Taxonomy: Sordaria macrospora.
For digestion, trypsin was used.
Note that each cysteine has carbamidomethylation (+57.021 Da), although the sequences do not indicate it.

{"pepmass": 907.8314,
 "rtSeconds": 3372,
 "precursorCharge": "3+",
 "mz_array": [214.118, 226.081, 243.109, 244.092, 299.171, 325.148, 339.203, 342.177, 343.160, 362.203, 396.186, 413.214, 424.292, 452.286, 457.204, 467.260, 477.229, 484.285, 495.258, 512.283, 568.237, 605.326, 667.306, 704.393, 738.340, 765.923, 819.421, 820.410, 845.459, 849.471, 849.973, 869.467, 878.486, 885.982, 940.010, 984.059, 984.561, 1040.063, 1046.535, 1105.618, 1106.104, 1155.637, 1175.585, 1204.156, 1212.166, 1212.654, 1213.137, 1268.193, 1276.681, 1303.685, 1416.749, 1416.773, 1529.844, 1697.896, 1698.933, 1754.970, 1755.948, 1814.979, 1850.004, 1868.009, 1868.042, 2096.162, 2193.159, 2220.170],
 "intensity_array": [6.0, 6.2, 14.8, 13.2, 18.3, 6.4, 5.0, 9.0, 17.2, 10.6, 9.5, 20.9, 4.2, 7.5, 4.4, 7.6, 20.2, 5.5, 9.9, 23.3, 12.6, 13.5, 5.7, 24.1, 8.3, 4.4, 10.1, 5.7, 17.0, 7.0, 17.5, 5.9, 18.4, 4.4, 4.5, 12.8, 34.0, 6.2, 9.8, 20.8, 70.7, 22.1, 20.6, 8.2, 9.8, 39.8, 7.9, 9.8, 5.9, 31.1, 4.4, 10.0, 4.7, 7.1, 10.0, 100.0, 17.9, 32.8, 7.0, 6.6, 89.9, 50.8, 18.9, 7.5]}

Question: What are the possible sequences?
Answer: AVQNVNEVIGPALIKENIDVKDQSK (99%)

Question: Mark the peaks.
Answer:
214.118	internal NV
226.081	internal NE-H2O
243.109	internal QN
244.092	internal NE
299.171	b3
325.148	internal VNE-H2O
339.203	internal IGPA
342.177	internal VQN
343.160	internal VNE
362.203	y3
396.186	b4-NH3
413.214	b4
457.204	internal NVNE
477.229	y4
484.285	a5
495.258	b5-NH3
512.283	b5
605.326	y5
704.393	y6
738.340	b7-NH3
819.421	y7
849.471	y15²⁺
869.467	y16-NH3²⁺
984.059	y18²⁺
1040.063	y19-NH3²⁺
1046.535	y9
1105.618	y20²⁺
1175.585	y10
1212.166	y22²⁺
1303.685	y11
1416.773	y12
1529.844	y13
1754.970	y16
1868.042	y17
2096.162	y19
2193.159	y20-NH3

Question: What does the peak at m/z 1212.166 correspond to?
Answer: The signal at m/z 1212.166 corresponds to y22²⁺, namely the last 22 residues (NVNEVIGPALIKENIDVKDQSK), charge 2+.

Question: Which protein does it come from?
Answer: Enolase (SMACR_00379, A0A8S8ZQ61), residues 65 to 89.

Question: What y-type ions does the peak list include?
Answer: y3, y4, y5, y6, y7, y9, y10, y11, y12, y13, y15, y16, y17, y18, y19, y20 and y22.

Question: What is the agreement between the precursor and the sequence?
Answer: Theoretical m/z 907.8309; mass error +0.6 ppm.